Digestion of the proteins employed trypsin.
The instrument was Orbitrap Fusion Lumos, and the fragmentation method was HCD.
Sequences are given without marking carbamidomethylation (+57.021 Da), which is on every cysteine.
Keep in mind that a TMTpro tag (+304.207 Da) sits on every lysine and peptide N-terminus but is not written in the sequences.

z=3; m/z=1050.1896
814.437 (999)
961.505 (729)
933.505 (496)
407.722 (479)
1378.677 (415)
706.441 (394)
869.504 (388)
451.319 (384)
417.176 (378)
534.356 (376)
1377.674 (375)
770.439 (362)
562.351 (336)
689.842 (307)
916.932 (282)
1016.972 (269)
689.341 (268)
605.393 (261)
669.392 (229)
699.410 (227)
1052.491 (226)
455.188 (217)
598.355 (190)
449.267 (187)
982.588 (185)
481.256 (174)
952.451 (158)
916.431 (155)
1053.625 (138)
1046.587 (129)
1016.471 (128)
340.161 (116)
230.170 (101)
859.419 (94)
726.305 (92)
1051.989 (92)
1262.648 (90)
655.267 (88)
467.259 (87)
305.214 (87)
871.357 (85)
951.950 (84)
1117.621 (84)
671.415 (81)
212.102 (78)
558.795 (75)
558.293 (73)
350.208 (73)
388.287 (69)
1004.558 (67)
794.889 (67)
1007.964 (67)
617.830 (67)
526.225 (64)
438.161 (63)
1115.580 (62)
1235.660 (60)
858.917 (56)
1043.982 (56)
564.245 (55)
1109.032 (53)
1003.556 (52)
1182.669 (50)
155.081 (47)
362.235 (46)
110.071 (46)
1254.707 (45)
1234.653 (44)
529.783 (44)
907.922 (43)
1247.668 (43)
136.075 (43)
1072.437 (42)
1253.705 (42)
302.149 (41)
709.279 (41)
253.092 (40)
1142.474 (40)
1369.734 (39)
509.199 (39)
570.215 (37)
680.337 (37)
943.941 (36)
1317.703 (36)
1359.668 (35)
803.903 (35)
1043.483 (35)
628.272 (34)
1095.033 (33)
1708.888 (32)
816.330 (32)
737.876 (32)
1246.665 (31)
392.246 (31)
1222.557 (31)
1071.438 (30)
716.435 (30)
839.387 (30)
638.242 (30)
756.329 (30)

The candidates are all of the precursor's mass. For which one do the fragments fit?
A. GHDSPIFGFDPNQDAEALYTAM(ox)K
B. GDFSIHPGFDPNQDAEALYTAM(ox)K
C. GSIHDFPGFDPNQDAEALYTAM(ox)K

Option: C; peptide: GSIHDFPGFDPNQDAEALYTAM(ox)K.

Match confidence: 0.99
Identified fragments:
ion	m/z
immonium H	110.07
immonium Y	136.08
int PG	155.08
int PN	212.10
int HD	253.09
int FPG	302.15
whole tag	305.21
int PNQ	340.16
b4 2+	350.21
b1	362.24
b5 2+	407.72
int DFPG	417.18
b2	449.27
y1	451.32
int DPNQ	455.19
y5 2+	467.26
b6 2+	481.26
int PNQDA	526.23
b7 2+	529.78
a3	534.36
b8 2+	558.29
b8 2+ isotope	558.80
b3	562.35
y2	598.36
y3-CH4SO	605.39
int PGFDPN	628.27
int PNQDAE	655.27
y3	669.39
a4	671.42
b10-H2O 2+	680.34
b10 2+	689.34
b10 2+ isotope	689.84
b4	699.41
y4-CH4SO	706.44
y4	770.44
b12 2+	794.89
b5	814.44
b13 2+	858.92
b13 2+ isotope	859.42
y5-CH4SO	869.50
b14-NH3 2+	907.92
b14 2+	916.43
b14 2+ isotope	916.93
y5	933.51
b15 2+	951.95
b15 2+ isotope	952.45
b6	961.51
y6-CH4SO	982.59
b16-NH3 2+	1007.96
b16 2+	1016.47
b16 2+ isotope	1016.97
b17-NH3 2+	1043.48
b17-NH3 2+ isotope	1043.98
y6	1046.59
b17 2+	1051.99
b17 2+ isotope	1052.49
y7-CH4SO	1053.63
b8	1115.58
y7	1117.62
y8-CH4SO	1182.67
a9	1234.65
a9 isotope	1235.66
y8	1246.67
y8 isotope	1247.67
y9-CH4SO	1253.71
y9-CH4SO isotope	1254.71
b9	1262.65
y9	1317.70
b10-H2O	1359.67
b10	1377.67
b10 isotope	1378.68